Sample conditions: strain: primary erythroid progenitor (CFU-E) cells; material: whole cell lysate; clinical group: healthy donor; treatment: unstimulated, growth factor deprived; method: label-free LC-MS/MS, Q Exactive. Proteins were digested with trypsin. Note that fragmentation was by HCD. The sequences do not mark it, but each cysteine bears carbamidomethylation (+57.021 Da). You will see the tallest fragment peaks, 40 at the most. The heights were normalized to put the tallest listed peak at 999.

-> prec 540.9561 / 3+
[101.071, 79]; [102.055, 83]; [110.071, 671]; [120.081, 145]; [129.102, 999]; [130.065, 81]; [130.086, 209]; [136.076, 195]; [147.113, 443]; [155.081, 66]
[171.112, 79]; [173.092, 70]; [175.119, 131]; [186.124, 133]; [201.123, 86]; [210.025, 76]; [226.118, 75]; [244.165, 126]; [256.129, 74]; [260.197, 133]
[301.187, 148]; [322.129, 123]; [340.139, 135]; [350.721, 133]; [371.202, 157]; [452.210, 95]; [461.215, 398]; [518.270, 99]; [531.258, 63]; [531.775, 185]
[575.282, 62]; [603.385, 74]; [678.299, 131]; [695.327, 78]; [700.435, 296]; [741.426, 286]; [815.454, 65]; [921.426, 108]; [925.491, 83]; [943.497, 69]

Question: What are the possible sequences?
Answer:
1. RVDFCKDPSAIGKK | confident

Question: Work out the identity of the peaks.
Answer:
ion	m/z
y(1)+	147.113
y(6)+	603.385
y(7)+	700.435
y(7)++	350.721
y(8)+	815.454
b(3)+	371.202
b(4)+	518.270
b(5)+	678.299
b(7)+	921.426
b(7)++	461.215
y(1)-H2O+	129.102
y(1)-NH3+	130.086
b(2)-NH3++	120.081
b(7)-H2O++	452.210
internal PSA	256.129

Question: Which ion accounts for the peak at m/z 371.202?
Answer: You are looking at b(3)+ at m/z 371.202, which corresponds to the first 3 residues (RVD), charge 1+.

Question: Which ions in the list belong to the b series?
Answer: b3, b4, b5 and b7.